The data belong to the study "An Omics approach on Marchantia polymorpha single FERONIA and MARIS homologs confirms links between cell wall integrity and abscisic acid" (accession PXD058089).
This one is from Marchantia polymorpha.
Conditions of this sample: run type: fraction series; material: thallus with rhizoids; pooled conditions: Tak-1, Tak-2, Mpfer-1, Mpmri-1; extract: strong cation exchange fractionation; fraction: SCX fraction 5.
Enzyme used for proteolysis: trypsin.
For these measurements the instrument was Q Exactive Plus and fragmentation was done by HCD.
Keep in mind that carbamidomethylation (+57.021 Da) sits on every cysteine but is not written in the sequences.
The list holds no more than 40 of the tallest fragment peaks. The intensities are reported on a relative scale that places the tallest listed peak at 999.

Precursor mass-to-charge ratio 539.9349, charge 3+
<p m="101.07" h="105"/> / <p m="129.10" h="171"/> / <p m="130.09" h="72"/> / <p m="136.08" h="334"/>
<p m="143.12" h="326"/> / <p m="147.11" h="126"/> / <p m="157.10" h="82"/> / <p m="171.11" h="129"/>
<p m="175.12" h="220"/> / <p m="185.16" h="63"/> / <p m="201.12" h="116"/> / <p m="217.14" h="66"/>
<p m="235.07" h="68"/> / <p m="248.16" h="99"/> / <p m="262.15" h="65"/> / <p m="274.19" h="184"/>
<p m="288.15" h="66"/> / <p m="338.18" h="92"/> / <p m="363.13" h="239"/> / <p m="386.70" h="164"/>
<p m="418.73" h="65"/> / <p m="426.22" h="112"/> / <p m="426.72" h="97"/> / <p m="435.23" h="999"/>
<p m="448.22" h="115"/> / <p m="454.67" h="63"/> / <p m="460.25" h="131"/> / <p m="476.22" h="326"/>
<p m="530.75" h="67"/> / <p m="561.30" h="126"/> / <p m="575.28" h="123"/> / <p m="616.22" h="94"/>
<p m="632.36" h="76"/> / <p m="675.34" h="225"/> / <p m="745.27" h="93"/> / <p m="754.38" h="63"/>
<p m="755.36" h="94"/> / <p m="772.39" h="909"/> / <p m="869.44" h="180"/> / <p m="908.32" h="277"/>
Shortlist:
* M[Oxidation]SQIVSSPPNTGEVR, 99%
Mods: oxidation on M1; Theoretical neutral mass: 1616.7828 Da; Precursor mass error: +0.0 ppm; Explained intensity: 62%; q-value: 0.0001; From protein: peroxidase (AXG93_1847s1510, A0A176VIS0); Species: Marchantia polymorpha; Order not shown by the fragments: M1-S2, G12-E13
Fragment assignments: 101.07 = imm(Q), 175.12 = y1, 235.07 = b2, 274.19 = y2, 363.13 = b3, 386.70 = y7++, 426.22 = y8-H2O++, 426.72 = y8-NH3++, 435.23 = y8++, 448.22 = a4, 460.25 = y4, 476.22 = b4, 561.30 = y5, 575.28 = b5, 675.34 = y6, 754.38 = y7-H2O, 772.39 = y7, 869.44 = y8